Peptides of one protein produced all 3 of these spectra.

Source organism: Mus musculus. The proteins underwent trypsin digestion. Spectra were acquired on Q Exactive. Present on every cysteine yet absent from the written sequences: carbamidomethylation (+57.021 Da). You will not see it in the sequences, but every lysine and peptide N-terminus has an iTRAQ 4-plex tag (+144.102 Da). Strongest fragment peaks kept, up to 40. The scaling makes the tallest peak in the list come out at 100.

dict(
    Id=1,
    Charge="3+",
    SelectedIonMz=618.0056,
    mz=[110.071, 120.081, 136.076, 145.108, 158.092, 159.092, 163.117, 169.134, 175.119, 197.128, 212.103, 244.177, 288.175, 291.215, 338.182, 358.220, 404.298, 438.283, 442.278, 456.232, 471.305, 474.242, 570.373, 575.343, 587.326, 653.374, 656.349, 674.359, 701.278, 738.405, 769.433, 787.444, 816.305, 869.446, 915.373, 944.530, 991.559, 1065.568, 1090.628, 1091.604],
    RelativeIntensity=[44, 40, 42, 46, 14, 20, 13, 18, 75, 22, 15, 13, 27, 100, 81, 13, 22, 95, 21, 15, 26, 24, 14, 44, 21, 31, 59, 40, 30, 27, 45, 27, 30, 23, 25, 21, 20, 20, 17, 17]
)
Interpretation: NQSISLPVMYHFK [99%]
Fragment matches: 110.071 -> H immonium, 120.081 -> F immonium, 136.076 -> Y immonium, 145.108 -> whole tag, 169.134 -> PV-CO internal, 197.128 -> PV internal, 288.175 -> y3++, 291.215 -> y1, 438.283 -> y2, 456.232 -> b3-H2O, 474.242 -> b3, 575.343 -> y3, 587.326 -> b4, 656.349 -> b5-H2O, 674.359 -> b5, 738.405 -> y4, 769.433 -> b6-H2O, 787.444 -> b6, 869.446 -> y5, 1065.568 -> y7

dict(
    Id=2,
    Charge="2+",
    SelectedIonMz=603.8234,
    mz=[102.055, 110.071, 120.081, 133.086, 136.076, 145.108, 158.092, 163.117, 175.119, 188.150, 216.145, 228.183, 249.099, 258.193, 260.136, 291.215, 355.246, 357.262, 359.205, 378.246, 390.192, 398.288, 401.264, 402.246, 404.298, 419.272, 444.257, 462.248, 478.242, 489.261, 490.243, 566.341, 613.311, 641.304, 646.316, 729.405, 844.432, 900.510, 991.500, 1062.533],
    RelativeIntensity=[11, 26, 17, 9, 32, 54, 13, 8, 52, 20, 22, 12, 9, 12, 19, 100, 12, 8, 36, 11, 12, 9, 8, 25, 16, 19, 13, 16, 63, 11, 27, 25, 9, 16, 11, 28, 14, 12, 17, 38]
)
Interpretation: AFDYFQK [99%]
Fragment matches: 120.081 -> F immonium, 136.076 -> Y immonium, 145.108 -> whole tag, 188.150 -> a1, 216.145 -> b1, 291.215 -> y1, 401.264 -> y2-H2O, 402.246 -> y2-NH3, 419.272 -> y2, 478.242 -> b3, 566.341 -> y3, 613.311 -> a4, 641.304 -> b4, 729.405 -> y4, 844.432 -> y5, 991.500 -> y6

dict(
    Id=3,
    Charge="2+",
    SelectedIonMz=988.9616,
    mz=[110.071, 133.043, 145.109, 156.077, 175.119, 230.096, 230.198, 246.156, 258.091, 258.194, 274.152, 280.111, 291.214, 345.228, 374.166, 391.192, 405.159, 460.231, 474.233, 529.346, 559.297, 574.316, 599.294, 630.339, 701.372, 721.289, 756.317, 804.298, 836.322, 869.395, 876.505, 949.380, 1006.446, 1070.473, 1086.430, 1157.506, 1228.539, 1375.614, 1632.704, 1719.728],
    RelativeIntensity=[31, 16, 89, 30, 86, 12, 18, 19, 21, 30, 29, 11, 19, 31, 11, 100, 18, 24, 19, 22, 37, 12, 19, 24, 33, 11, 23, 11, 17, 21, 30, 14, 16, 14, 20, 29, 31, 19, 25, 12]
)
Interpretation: ISPCFASSNIYSDSER [99%]
Fragment matches: 133.043 -> C(cam) immonium, 145.109 -> whole tag, 175.119 -> y1, 230.096 -> PC-CO internal, 230.198 -> a1, 258.091 -> PC internal, 258.194 -> b1, 345.228 -> b2, 374.166 -> y3-NH3, 391.192 -> y3, 405.159 -> PCF internal, 756.317 -> y6, 869.395 -> y7, 1070.473 -> y9, 1157.506 -> y10, 1228.539 -> y11, 1375.614 -> y12, 1632.704 -> y14, 1719.728 -> y15

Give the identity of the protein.
Cilia and flagella-associated protein 47 (Cfap47, A0A0G2JEB6).